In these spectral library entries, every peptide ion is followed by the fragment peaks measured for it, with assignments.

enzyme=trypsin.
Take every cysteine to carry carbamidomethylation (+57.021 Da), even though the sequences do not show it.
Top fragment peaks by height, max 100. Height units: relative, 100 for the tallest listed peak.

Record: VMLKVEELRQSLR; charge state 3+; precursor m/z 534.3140
<pre>
242.137|25%
282.123|28%
322.696|31%
329.158|22%
329.186|33% = internal QSL
337.164|31%
338.142|42%
338.150|25%
341.307|28%
355.184|28%
358.161|66% = internal VEE
375.236|48% = y3+
378.735|22%
383.155|30%
384.176|29%
385.207|24%
386.750|100% = y6++
387.246|72%
394.233|30%
410.230|25%
414.705|39%
418.409|36%
423.200|33%
432.158|28%
432.174|40%
434.215|25%
437.215|27%
438.255|46%
444.306|25%
445.195|31%
451.220|27%
451.260|30% = y7++
452.250|24%
454.292|32% = b4-H2O+
463.191|25%
465.164|22%
466.244|35%
468.252|29%
470.181|43%
470.307|28%
479.224|24%
486.272|44% = y4-NH3+
487.272|50%
491.199|29%
503.295|65% = y4+
504.289|52%
510.262|33%
512.277|28%
515.787|37% = y8++
519.233|33%
520.302|33%
529.280|23%
536.255|26%
565.322|61% = y9++
570.371|50%
577.305|26%
581.348|24%
583.170|31%
586.342|34%
598.373|22%
599.228|62%
601.360|22%
610.318|32%
621.365|44%
629.293|22%
629.379|52% = y10++
642.365|46% = y5-NH3+
656.254|68%
669.258|23%
683.298|35%
685.932|54%
691.372|22%
694.388|23%
712.376|30%
715.386|30%
728.417|48%
734.361|28%
743.383|48%
751.426|36% = y12++
755.455|26% = y6-NH3+
757.456|46%
771.303|27%
856.333|34%
860.507|24%
868.485|24%
869.455|31%
884.042|25%
884.487|33% = y7-NH3+
885.501|46%
902.543|35%
972.535|40%
973.537|42%
995.503|24%
1013.540|83% = y8-NH3+
1016.650|25%
1077.599|24%
1096.561|23%
1112.615|78% = y9-NH3+
1113.599|56%
1207.671|28%
</pre>
Certainty: 99%